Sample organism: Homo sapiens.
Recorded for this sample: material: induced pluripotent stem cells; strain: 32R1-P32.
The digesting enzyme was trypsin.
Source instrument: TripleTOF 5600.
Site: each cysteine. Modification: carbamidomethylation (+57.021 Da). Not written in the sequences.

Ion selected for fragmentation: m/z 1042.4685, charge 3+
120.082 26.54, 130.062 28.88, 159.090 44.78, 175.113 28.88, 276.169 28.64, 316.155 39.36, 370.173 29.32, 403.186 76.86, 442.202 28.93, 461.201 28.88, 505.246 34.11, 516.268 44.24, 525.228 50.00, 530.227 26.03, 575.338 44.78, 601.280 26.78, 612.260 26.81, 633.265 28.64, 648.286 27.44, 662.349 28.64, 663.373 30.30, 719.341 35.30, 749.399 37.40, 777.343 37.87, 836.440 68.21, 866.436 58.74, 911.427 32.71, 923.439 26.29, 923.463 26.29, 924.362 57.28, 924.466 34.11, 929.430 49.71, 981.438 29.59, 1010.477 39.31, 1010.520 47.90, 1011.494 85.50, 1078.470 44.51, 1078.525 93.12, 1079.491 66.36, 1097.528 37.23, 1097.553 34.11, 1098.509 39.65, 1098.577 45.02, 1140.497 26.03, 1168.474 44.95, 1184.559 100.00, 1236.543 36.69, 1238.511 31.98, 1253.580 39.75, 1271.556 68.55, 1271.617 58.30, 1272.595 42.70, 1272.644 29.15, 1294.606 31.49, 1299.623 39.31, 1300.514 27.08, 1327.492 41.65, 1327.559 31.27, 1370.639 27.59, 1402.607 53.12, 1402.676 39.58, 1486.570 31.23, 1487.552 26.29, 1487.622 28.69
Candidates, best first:
* SSLDLSYYPTSSSTSFMSSSSSSSSWLTR | fairly high
Formula: C133H201N33O52S
Error: +0.6 ppm
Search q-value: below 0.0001
Protein match: Emerin (EMD, P50402)
Protein positions: 175-203
Organism: Homo sapiens
Ions assigned:
120.082: immonium F
159.090: immonium W
276.169: y2
403.186: b4
516.268: b5
575.338: y4
749.399: y6
836.440: y7
911.427: b8-H2O
923.463: y8
929.430: b8
1097.528: y10
1184.559: y11
1253.580: y12-H2O